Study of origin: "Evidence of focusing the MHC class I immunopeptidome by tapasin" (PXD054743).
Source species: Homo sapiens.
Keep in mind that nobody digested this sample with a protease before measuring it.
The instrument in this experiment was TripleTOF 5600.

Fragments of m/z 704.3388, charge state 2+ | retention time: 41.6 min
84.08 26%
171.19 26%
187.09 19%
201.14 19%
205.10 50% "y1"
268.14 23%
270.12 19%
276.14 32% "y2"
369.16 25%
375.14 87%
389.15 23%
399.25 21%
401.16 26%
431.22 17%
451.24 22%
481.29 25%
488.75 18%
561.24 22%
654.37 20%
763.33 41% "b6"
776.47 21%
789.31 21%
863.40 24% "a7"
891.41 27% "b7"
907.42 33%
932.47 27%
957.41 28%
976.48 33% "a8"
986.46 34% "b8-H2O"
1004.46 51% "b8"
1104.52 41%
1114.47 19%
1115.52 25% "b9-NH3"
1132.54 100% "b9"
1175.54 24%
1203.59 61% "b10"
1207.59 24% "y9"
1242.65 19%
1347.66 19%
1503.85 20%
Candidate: AEYDQRQLQAW
Match probability: 99%
Modified residues: none
Elemental formula: C62H90N18O20
Precursor mass error: +3.7 ppm
Bonds covered: 6 of 10
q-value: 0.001
Protein: RNA polymerase II elongation factor ELL (ELL, P55199)
Species: Homo sapiens
Neutral mass: 1406.663 Da